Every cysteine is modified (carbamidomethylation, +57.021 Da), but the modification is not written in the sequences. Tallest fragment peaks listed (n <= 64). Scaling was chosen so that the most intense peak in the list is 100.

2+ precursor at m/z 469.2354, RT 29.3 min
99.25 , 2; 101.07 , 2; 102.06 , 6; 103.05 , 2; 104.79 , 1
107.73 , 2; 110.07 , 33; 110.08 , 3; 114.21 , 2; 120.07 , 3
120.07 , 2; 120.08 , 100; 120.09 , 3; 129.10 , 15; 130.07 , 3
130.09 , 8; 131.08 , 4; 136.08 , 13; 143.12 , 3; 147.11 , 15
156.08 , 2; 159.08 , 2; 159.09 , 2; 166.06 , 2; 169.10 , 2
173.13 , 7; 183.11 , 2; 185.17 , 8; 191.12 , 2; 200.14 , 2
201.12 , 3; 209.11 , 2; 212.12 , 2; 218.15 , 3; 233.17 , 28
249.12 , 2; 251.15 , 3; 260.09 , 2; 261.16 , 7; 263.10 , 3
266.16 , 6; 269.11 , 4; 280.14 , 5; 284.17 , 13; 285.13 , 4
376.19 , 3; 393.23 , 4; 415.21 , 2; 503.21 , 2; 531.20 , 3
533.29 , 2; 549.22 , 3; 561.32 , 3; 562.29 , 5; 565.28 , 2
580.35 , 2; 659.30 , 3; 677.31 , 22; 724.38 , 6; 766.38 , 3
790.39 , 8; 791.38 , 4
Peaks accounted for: 110.07 imm(H), 120.08 imm(F), 129.10 y1-18, 130.09 y1-17, 147.11 y1, 233.17 a2, 261.16 b2, 263.10 DF internal, 266.16 y2-18, 269.11 MH internal, 284.17 y2, 376.19 b3, 415.21 y3, 531.20 DFMH internal, 562.29 y4, 659.30 y5-18, 677.31 y5, 790.39 y6
Best candidate: FLDFMHK (prob. 0.99)
Elemental formula: C45H64N10O10S | Explained intensity: 67% | Backbone bonds with an ion: 6 of 6 | Precursor neutral mass: 936.456 Da | Residues whose order the peaks leave open: none

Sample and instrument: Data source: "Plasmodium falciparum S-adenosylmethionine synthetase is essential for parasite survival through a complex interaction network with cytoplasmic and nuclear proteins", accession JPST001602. The sample: organism: Plasmodium falciparum; strain: NF54; extract: streptavidin pull-down of biotinylated proteins; method: nanoLC-MS/MS Orbitrap Exploris 480 DDA positive mode. Peptides were produced with trypsin as the protease. MS/MS fragmentation: HCD.